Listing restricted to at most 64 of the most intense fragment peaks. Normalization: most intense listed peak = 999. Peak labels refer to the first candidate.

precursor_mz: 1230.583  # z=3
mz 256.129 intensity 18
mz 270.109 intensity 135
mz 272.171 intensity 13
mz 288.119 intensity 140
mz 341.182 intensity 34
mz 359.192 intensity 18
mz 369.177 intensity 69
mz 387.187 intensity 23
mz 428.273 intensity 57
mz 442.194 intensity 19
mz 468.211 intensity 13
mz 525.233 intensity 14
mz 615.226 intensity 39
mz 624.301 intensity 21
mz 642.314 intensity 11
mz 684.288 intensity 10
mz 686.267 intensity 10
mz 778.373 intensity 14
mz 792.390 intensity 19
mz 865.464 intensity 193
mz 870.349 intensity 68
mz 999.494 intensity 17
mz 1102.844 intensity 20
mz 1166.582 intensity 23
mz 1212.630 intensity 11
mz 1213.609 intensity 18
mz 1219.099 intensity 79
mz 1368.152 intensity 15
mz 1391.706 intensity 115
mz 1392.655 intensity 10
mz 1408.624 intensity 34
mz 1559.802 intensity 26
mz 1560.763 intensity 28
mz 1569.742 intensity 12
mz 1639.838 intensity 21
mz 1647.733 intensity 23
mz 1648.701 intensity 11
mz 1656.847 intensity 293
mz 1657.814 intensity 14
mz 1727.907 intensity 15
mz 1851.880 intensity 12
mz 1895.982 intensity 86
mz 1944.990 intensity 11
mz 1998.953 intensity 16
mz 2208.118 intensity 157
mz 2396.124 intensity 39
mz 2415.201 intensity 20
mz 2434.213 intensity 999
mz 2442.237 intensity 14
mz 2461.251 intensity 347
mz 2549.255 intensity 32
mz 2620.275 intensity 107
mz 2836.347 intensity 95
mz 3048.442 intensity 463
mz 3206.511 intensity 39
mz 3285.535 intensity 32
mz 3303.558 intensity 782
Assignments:
mz,ion
272.17,y2
428.27,y3
865.46,y8
1391.71,y14
1559.80,y16
1656.85,y17
1727.91,y18
1895.98,y20
2208.12,y24
2434.21,y26
2549.26,y27
2620.28,y28
1368.15,y29^2+
2836.35,y30
3048.44,y32
3206.51,y34
3303.56,y35
288.12,b3
387.19,b4
642.31,b7
2396.12,b26
1639.84,y17-17
3285.54,y35-18
270.11,b3-18
369.18,b4-18
624.30,b7-18
1648.70,b17-18
359.19,a4
256.13,int PSA
468.21,int PSAPD
615.23,int PDTDAD
Likeliest peptide: ADTVPSAPDTDADPEPSGAPAAPPAPGTAAEPPGADRPR [99%]
Elemental formula: C156H241N45O59
Theoretical neutral mass: 3688.7241 Da
Explained intensity: 82%
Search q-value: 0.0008
Organism: Streptomyces rimosus
Precursor neutral mass: 3688.727 Da

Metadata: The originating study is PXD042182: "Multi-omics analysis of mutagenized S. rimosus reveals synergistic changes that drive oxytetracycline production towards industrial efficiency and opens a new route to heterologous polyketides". The sample was obtained from Streptomyces rimosus subsp. rimosus. The sample: material: cells. The peptides result from digestion with trypsin. Tandem mass spectra were obtained on Q Exactive HF. Fragments with a clear isotope pattern were recalculated as singly charged ions.